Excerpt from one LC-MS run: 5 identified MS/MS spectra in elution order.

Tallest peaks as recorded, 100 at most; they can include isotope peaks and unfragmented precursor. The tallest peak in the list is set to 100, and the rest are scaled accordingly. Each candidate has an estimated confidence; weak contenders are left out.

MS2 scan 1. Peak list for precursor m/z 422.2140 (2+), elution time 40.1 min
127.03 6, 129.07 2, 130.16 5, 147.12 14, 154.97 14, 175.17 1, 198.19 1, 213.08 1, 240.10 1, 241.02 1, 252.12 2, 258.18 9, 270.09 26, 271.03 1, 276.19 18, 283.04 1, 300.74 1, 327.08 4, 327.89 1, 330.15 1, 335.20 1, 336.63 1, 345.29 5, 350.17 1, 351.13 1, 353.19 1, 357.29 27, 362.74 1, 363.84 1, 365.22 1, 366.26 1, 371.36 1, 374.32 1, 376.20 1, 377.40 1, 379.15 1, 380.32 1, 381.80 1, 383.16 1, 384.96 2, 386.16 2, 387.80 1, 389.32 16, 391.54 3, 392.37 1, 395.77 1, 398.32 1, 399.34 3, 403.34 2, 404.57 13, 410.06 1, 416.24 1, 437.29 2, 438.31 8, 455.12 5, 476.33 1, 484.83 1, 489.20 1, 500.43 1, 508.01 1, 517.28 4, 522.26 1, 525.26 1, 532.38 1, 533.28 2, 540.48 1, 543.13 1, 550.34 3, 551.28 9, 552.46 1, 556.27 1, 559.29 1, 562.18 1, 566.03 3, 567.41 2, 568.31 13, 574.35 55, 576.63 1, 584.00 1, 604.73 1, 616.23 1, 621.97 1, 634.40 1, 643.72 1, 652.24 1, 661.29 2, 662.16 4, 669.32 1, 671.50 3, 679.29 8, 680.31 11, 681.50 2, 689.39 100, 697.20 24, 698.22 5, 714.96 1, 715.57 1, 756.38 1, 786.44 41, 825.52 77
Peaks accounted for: y1 (147.12), y2 (276.19), y3 (389.32), y4 (517.28), y5 (574.35), y6 (689.39), y6(2+) (345.29), y7 (786.44), b2 (154.97), b3 (270.09), b4 (327.08), b5 (455.12), b6 (568.31), b7 (697.20), y1-H2O (129.07), y1-NH3 (130.16), y2-H2O (258.18), b3-H2O (252.12), b5-H2O (437.29), b5-NH3 (438.31), b6-H2O (550.34), b6-NH3 (551.28), b7-H2O (679.29), b7-NH3 (680.31), a2 (127.03), b6-NH3+i (552.46), b7-NH3+i (681.50), b7+i (698.22)
Proposed sequence: GPDGQIEK, 99%
Calculated mass: 842.4134 Da
Cleavages seen: 7 of 7
Order not shown by the fragments: none

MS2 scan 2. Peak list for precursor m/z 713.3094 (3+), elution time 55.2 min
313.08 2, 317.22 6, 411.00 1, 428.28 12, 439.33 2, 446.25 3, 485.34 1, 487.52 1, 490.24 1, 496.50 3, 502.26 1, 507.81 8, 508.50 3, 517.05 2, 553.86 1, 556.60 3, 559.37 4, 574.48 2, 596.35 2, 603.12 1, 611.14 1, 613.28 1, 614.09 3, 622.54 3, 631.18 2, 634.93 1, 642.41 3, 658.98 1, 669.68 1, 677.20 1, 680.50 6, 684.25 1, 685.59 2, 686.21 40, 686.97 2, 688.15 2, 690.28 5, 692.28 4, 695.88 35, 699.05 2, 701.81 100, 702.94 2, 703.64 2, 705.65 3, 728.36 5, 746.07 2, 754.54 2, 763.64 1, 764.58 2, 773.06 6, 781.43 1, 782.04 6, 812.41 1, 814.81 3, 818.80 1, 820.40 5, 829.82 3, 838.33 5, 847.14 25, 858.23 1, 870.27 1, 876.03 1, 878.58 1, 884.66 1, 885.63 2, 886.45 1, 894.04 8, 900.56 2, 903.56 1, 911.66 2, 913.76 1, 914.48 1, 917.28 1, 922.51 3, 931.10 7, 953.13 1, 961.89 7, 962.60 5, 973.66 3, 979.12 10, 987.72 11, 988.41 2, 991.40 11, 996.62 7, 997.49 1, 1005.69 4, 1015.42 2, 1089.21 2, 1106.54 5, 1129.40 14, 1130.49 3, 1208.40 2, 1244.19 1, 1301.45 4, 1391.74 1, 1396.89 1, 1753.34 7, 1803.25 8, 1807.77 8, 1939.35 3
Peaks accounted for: y3 (317.22), y5 (559.37), y7 (820.40), y9 (991.40), y10 (1106.54), y14(2+) (754.54), y17 (1807.77), y18(2+) (961.89), y19(2+) (1005.69), y4-H2O (428.28), b7-H2O (728.36), b10-H2O(2+) (507.81), b11-H2O (1129.40), b13-NH3 (1301.45), y16(2+) or b16(2+) (847.14), b19-H2O(2+) or b19-NH3(2+) (987.72), b11-H2O+i (1130.49)
Proposed sequence: QSDDGKDGNDDNGNM[+15.9949]LEGLK, 90%
Calculated mass: 2136.8866 Da
Cleavages seen: 9 of 19
Order not shown by the fragments: D4-K6, D7-D10, N12-G13, N14-M15, L16-E17, G18-K20

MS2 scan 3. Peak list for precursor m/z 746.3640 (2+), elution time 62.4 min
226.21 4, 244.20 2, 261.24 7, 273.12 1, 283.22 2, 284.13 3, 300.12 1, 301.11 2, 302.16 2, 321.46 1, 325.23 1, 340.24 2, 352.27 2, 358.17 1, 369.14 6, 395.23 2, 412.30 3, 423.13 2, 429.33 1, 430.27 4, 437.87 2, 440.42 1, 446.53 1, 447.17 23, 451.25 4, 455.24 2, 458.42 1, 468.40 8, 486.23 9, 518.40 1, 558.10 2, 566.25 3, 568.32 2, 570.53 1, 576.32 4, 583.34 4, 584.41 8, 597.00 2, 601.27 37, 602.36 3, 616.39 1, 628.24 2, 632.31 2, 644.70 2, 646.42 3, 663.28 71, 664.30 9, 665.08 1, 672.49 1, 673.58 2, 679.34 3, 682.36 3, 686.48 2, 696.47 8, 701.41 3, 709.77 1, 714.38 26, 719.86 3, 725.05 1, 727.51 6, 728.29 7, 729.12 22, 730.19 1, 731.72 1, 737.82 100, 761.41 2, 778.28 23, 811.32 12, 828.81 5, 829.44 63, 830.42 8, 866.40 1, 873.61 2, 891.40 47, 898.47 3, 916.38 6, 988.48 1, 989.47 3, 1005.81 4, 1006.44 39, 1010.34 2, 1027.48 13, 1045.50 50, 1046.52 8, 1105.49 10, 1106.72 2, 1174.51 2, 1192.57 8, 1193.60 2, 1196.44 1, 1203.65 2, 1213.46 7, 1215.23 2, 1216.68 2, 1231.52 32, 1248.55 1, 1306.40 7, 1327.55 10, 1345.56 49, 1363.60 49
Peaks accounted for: y2 (261.24), y3 (447.17), y4 (576.32), y5 (663.28), y6 (778.28), y7 (891.40), y8 (1006.44), y9 (1105.49), y10 (1192.57), y12 (1363.60), y12(2+) (682.36), b5 (486.23), b6 (601.27), b7 (714.38), b8 (829.44), b9 (916.38), b10 (1045.50), b11 (1231.52), b12 (1345.56), y2-NH3 (244.20), y3-NH3 (430.27), y8-NH3 (989.47), b3-NH3 (283.22), b4-H2O (369.14), b6-H2O (583.34), b7-H2O (696.47), b8-H2O (811.32), b9-H2O (898.47), b10-H2O (1027.48), b11-H2O (1213.46), b12-H2O (1327.55), parent-H2O(2+) (737.82), b6+i (602.36), y5+i (664.30), b8+i (830.42), b10+i (1046.52), y10+i (1193.60)
Proposed sequence: KGNSVDIDSEWNK, 90%
Calculated mass: 1490.7001 Da
Cleavages seen: 11 of 12
Order not shown by the fragments: G2-N3

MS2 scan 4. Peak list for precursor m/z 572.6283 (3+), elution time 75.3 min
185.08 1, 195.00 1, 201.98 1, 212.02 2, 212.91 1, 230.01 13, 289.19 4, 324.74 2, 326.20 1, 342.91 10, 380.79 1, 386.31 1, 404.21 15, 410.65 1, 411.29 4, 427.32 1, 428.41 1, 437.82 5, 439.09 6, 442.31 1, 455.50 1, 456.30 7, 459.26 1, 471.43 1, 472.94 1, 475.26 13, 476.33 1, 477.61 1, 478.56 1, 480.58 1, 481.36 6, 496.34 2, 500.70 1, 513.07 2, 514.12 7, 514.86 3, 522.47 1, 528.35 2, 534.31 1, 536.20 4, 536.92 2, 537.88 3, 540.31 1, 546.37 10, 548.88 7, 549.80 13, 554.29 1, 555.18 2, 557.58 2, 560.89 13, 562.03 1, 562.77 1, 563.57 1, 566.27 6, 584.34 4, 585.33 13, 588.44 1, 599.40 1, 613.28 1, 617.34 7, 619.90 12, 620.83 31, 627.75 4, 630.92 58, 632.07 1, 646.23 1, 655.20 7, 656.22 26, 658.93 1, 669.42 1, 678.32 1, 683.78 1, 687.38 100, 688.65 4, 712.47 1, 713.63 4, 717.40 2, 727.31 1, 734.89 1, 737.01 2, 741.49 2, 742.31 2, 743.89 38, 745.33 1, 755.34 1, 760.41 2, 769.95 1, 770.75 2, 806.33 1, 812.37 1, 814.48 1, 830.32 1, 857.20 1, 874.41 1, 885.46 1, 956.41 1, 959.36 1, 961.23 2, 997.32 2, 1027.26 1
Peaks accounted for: y6 (760.41), y7(2+) (437.82), y8(2+) (481.36), y9(2+) (537.88), y10(2+) (566.27), y11(2+) (630.92), y12(2+) (687.38), y13(2+) (743.89), b2 (230.01), b3 (342.91), b4 (456.30), b5 (585.33), y6-H2O (742.31), b2-H2O (212.02)
Proposed sequence: DNIIEGISNPEMQKK, 99%
Calculated mass: 1714.8560 Da
Cleavages seen: 8 of 14
Order not shown by the fragments: D1-N2, P10-K15

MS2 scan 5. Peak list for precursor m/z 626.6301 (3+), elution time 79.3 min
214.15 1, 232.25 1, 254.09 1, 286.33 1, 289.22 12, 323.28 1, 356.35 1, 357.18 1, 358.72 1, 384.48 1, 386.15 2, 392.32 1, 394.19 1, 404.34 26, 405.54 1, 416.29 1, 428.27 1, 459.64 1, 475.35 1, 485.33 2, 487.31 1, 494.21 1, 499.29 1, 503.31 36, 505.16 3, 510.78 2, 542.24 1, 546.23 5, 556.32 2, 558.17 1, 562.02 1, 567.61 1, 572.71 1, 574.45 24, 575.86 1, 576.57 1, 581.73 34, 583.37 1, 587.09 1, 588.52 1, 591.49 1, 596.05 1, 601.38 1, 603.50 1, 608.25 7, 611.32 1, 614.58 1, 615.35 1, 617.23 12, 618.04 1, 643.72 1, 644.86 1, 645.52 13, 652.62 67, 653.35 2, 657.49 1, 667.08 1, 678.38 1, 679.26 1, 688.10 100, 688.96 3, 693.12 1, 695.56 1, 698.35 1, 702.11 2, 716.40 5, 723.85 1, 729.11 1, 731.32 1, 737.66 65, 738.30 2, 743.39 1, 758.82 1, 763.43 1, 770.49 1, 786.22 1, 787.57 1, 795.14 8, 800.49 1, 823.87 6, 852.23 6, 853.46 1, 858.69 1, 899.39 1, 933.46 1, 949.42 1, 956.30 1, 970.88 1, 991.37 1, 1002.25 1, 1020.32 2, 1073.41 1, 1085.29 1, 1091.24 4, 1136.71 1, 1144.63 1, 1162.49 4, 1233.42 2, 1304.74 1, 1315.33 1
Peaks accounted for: y3 (289.22), y4 (404.34), y6 (546.23), y7 (617.23), y8 (688.10), b6 (505.16), b18(2+) (737.66), b19(2+) (795.14), b20(2+) (823.87), b21(2+) (852.23), y4+i (405.54), y7+i (618.04), y8+i (688.96)
Proposed sequence: GGYGGLGRGSDAAAAAAADGGR, 90%
Calculated mass: 1876.8776 Da
Cleavages seen: 8 of 21
Order not shown by the fragments: G1-L6, G7-A14

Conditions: Source organism: Trichonephila clavipes. Dragline silk proteins analysed by LC-MS/MS on an LTQ Orbitrap. The digestion used trypsin. Data were collected on LTQ Orbitrap. The fragment scans are low resolution (about ±0.5 m/z).